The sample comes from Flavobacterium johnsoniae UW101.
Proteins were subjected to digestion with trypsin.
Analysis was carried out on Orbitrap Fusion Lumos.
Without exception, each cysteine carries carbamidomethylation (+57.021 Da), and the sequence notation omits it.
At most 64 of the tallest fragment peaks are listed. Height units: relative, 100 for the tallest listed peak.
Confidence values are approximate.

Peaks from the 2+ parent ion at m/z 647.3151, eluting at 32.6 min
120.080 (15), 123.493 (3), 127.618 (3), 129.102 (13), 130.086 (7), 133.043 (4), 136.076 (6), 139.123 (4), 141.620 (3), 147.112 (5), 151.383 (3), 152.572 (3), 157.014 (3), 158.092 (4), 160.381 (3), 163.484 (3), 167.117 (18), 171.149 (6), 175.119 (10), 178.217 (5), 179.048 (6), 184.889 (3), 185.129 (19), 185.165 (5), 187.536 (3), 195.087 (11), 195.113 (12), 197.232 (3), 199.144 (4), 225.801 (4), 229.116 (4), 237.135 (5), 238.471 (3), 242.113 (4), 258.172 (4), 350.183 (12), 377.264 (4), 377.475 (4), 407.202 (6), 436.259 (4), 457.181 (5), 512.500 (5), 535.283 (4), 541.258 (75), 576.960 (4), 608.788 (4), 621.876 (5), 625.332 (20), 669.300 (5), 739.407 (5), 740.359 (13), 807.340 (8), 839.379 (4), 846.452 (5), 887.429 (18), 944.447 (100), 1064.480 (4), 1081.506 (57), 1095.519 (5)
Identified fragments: 175.119 y1, 625.332 y5, 740.359 y6, 887.429 y7, 944.447 y8, 1081.506 y9, 541.258 y9^2+, 350.183 b3, 407.202 b4, 669.300 b6, 158.092 y1-17, 1064.480 y9-17, 195.113 b2-18, 185.129 a2, 195.087 int(HG), 237.135 int(VH), 457.181 int(HGFD), 120.080 imm. F, 136.076 imm. Y
Sequence: (ac)-AVHGFDTYVSR, 80%
Precursor neutral mass: 1292.616 Da